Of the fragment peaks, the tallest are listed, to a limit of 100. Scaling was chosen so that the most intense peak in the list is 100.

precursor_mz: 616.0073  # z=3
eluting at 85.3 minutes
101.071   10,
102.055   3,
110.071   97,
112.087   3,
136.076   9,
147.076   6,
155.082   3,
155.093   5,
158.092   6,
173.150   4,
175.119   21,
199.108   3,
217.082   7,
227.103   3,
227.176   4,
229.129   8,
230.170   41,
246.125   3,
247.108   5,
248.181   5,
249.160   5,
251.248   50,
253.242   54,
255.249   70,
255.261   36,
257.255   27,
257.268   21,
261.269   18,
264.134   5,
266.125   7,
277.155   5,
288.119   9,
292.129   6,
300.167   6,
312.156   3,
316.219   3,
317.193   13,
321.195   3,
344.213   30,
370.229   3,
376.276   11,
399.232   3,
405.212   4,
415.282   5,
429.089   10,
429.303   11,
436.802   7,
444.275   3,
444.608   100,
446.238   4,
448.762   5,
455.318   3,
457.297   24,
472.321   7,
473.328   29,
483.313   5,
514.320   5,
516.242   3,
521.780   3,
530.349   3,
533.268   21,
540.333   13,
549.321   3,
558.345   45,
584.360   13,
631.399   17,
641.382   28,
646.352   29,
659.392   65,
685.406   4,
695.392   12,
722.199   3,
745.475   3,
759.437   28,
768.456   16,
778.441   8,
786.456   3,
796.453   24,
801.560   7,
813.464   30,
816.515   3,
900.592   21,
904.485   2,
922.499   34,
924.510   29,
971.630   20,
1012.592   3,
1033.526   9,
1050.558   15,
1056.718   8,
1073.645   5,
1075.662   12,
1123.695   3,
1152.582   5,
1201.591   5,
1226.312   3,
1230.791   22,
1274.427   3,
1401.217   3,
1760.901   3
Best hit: (+229.16)-NLTTHQYLLSEAAR - confident
Mods: a TMT 6/10/11-plex tag on the N-terminus
Theoretical neutral mass: 1844.9948 Da
Precursor error: +2.9 ppm
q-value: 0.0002
Protein match: Family with sequence similarity 120 member C (A0A3Q2CRZ1)
Position in protein: 225-238
Taxon: Cyprinodon variegatus
Order taken from the database: none
Explained peaks: 101.07 -> immonium Q | 102.06 -> immonium E | 110.07 -> immonium H | 112.09 -> immonium R-NH3 | 136.08 -> immonium Y | 158.09 -> y_1-NH3 | 175.12 -> y_1 | 217.08 -> internal SE | 227.18 -> internal LL | 229.13 -> y_2-NH3 | 230.17 -> intact tag | 249.16 -> internal YL-CO | 264.13 -> internal QY-CO | 266.13 -> internal HQ | 277.16 -> internal YL | 288.12 -> internal SEA | 292.13 -> internal QY | 300.17 -> y_3-NH3 | 316.22 -> a_1 | 317.19 -> y_3 | 344.21 -> b_1 | 405.21 -> internal QYL | 429.30 -> a_2 | 446.24 -> y_4 | 457.30 -> b_2 | 516.24 -> y_5-NH3 | 530.35 -> a_3 | 533.27 -> y_5 | 540.33 -> b_3-H2O | 558.35 -> b_3 | 631.40 -> a_4 | 641.38 -> b_4-H2O | 646.35 -> y_6 | 659.39 -> b_4 | 759.44 -> y_7 | 768.46 -> a_5 | 778.44 -> b_5-H2O | 796.45 -> b_5 | 904.49 -> y_8-H2O | 922.50 -> y_8 | 924.51 -> b_6 | 1033.53 -> y_9-NH3 | 1050.56 -> y_9

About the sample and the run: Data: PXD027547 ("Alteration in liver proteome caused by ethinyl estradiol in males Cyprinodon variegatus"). Derived from Cyprinodon variegatus. Experimental condition: run type: fraction series; material: liver; sex: male; TMT mix: 5 ethinyl estradiol 100 ng/L pools and 5 solvent control (DMSO) pools; time: 7 days exposure. The peptides come from proteins digested with trypsin. Instrument used: LTQ Orbitrap Elite.